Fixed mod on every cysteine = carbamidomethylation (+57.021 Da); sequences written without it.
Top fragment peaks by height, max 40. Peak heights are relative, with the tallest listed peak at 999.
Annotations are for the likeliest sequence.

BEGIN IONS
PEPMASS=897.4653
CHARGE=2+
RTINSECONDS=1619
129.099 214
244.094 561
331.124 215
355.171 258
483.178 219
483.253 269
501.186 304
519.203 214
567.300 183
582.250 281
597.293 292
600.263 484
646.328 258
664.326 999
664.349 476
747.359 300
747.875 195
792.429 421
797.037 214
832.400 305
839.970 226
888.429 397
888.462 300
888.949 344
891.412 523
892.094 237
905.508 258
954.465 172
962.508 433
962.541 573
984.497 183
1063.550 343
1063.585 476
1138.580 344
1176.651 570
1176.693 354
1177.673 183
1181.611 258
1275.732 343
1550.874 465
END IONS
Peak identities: 244.09 is b2; 331.12 is b3; 501.19 is b5-H2O; 519.20 is b5; 600.26 is b6-H2O; 646.33 is y6-H2O; 664.33 is y6; 792.43 is y7; 832.40 is b8; 839.97 is y16^2; 888.46 is precursor-H2O^2; 888.95 is precursor-NH3^2; 905.51 is y8; 962.54 is y9; 984.50 is b10-H2O; 1063.59 is y10; 1176.65 is y11; 1275.73 is y12
Leading candidate: DQSSTVLTGLKPGEAYK, 99%
Formula: C78H128N20O28
Mass error: -2.6 ppm
Protein: Tenascin-N (Tnn, Q80Z71)
Location: 492-508
Species: Mus musculus
Neutral mass: 1792.916 Da
Order not shown by the fragments: S4-T5, P12-K17

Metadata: Sample origin: Mus musculus. Sample details: strain: C57BL/6J; material: periodontal ligament, distal side (tension); treatment: orthodontic tooth movement (Ni-Ti coil spring, 25 gf); time: 14 days. Proteolysis: trypsin. For these measurements the instrument was TripleTOF 5600.